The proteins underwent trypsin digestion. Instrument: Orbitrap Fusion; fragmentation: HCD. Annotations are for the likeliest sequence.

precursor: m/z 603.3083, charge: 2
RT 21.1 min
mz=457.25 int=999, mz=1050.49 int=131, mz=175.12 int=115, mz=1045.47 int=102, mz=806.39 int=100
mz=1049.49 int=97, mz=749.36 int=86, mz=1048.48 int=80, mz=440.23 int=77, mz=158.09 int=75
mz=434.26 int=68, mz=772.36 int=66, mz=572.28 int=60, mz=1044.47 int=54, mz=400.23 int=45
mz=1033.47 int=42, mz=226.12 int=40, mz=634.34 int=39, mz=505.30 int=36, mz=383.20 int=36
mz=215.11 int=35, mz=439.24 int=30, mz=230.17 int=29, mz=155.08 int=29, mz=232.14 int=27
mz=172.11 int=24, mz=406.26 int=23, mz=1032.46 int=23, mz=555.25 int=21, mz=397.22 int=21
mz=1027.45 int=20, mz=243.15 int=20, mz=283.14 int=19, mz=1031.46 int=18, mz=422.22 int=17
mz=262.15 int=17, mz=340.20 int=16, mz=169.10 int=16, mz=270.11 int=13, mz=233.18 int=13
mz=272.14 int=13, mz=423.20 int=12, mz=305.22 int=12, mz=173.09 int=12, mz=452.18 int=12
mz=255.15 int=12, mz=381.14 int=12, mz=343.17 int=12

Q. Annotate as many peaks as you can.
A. 175.12 y1 +R, 232.14 y2 +G, 400.23 y4 +PA, 457.25 y5 +G, 572.28 y6 +D, 772.36 y8 +AE, 434.26 b1 +[+304.2071]-E, 505.30 b2 +A, 634.34 b3 +E, 749.36 b4 +D, 806.39 b5 +G, 158.09 y1-NH3, 215.11 y2-NH3, 383.20 y4-NH3, 440.23 y5-NH3, 555.25 y6-NH3, 406.26 a1, 155.08 int. GP, 169.10 int. PA, 226.12 int. GPA, 270.11 int. DGP, 283.14 int. GPAG, 305.22 intact tag

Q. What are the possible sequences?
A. [+304.2071]-EAEDGPAGR
Estimated confidence: confident, 99%

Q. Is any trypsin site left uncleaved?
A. No site was missed.

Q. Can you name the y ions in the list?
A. y1, y2, y4, y5, y6 and y8.

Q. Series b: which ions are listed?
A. b1, b2, b3, b4 and b5.

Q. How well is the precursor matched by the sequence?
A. Calculated m/z: 603.3077; error: +1.0 ppm.